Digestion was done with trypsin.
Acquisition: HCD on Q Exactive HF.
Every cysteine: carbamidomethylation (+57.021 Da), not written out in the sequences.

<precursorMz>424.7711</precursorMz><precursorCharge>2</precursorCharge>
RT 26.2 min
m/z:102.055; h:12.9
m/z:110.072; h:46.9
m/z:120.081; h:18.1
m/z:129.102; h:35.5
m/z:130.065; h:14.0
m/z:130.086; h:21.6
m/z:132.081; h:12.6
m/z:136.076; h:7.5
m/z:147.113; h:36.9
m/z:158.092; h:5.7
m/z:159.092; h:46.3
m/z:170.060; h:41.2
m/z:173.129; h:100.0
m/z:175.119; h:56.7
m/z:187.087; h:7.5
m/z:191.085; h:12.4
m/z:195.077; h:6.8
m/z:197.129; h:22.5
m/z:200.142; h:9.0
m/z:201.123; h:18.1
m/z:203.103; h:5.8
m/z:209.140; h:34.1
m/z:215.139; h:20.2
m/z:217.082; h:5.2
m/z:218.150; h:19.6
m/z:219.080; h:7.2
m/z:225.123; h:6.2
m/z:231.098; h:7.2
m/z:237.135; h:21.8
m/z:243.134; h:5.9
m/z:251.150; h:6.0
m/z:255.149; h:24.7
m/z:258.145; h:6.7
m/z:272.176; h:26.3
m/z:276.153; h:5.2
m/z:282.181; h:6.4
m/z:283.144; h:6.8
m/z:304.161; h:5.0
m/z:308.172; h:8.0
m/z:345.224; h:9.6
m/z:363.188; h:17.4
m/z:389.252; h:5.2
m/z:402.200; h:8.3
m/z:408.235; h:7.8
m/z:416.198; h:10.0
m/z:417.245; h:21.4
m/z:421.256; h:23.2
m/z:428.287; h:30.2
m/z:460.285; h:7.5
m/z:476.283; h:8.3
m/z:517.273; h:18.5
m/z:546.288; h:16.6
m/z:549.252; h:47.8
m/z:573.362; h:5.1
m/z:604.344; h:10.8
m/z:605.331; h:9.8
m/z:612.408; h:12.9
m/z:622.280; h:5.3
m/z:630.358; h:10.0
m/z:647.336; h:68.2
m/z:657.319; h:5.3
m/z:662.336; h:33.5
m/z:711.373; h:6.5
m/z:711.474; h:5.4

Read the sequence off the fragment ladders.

For precursor m/z 424.7711 and charge 2+: neutral mass 847.528 Da.

y ions in order from the C-terminus, measured from water plus a proton (19.018):
y1 147.113: +128.095 = K
y2 218.150: +71.037 = A
y4 428.287: +210.137 = possibly L/I + P (order not shown)
y6 612.408: +184.121 = possibly A + L/I (order not shown)
y7 711.474: +99.066 = V
From: last y ion; to: whole peptide (MH+); difference: 137.06 = H

b series read N-terminus first; origin at a proton (1.007):
b2 237.135: +236.128 = possibly H + V (order not shown)
b3 308.172: +71.037 = A
b4 421.256: +113.084 = L/I

So far the sequence reads HVAL<210.137>AK, with masses in place of the unread parts. L = Leu or Ile.

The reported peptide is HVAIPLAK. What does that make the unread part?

The gap of 210.137 is PL, calculated 210.137.
The peptide's calculated mass is 847.528 Da.

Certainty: 99%
Annotation: 110.072 immonium H | 147.113 y1 | 129.102 y1-18 | 209.140 a2 | 428.287 y4 | 421.256 b4 | 237.135 b2 | 130.086 y1-17 | 218.150 y2 | 201.123 y2-17 | 612.408 y6 | 308.172 b3 | 282.181 int AIP | 711.474 y7